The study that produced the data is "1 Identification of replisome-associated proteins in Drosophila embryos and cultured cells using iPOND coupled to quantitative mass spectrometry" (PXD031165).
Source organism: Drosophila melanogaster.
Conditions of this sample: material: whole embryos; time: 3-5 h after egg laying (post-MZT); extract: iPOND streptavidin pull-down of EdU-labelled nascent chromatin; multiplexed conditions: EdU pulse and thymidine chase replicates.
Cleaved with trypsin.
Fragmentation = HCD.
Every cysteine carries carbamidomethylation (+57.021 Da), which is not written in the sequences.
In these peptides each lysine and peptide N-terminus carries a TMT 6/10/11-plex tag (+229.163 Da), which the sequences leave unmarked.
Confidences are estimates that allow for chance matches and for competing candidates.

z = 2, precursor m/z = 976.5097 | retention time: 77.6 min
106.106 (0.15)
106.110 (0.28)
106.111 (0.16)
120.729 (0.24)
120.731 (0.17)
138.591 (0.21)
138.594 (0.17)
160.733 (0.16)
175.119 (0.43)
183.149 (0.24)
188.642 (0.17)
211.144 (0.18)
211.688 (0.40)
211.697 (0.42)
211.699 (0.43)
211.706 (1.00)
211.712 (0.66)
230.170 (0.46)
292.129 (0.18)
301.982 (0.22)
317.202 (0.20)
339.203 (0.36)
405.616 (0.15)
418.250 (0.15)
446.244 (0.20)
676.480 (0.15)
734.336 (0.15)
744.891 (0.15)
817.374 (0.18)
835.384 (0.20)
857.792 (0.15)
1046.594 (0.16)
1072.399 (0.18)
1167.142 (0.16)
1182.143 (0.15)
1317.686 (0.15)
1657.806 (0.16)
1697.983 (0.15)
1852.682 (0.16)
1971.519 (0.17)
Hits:
* SECQTAPIQYLASVR: 90%
Modifications: only the fixed ones
Theoretical neutral mass: 1951.0036 Da
Mass error: +0.6 ppm
Matched intensity: 23%
Cleavages seen: 6 of 14
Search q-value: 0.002
Taxon: Drosophila melanogaster
Measured neutral mass: 1951.005 Da
Order taken from the database: C3-Q4, P7-V14
Peaks accounted for:
175.119  y_1
230.170  intact tag
317.202  b_1
418.250  a_2
446.244  b_2
734.336  b_4
744.891  y_13-H2O(2+)
817.374  b_5-H2O
835.384  b_5
1046.594  y_9